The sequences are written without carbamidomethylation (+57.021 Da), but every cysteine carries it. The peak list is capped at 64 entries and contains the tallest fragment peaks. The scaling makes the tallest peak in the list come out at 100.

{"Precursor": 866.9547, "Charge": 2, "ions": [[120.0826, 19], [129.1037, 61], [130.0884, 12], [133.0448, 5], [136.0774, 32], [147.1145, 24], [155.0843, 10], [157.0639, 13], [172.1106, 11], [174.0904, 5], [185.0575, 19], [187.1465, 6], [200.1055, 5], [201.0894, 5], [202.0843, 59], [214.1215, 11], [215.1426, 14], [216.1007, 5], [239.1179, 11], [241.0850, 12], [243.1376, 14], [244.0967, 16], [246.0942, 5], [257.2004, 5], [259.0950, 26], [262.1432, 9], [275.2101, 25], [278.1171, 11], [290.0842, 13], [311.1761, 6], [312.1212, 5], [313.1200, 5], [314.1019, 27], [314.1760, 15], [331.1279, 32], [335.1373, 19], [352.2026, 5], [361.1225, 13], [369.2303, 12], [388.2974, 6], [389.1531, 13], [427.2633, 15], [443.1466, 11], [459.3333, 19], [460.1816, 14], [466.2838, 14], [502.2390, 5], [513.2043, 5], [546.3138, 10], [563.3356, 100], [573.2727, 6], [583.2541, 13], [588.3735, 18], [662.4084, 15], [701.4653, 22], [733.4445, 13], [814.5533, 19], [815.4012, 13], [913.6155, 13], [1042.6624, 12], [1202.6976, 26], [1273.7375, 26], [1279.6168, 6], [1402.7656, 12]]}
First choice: SNEEACEVIIEAIKK [very strong]
PTMs: only the fixed ones | Formula: C73H125N19O27S | Precursor mass error: +13.6 ppm | Backbone bonds with an ion: 13 of 14 | Precursor neutral mass: 1731.895 Da
Assigned peaks: 129.1037 y1-H2O | 202.0843 b2 | 331.1279 b3 | 314.1019 b3-NH3 | 1202.6976 y10 | 1273.7375 y11 | 275.2101 y2 | 147.1145 y1 | 701.4653 y6 | 459.3333 y4 | 814.5533 y7 | 185.0575 b2-NH3 | 588.3735 y5 | 427.2633 internal IIEA | 314.1760 internal IEA | 361.1225 internal EAC | 389.1531 internal CEV | 913.6155 y8 | 1042.6624 y9 | 130.0884 y1-NH3 | 1402.7656 y12 | 443.1466 b4-NH3 | 388.2974 y3 | 257.2004 y2-H2O | 313.1200 b3-H2O | 133.0448 imm. C(cam) | 502.2390 internal CEVI | 513.2043 b5-H2O | 174.0904 a2

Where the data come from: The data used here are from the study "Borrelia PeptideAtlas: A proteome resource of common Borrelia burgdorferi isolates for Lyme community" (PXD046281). The origin of the sample is Borreliella burgdorferi. Experimental condition: strain: B31; time: stationary phase; method: Q Exactive.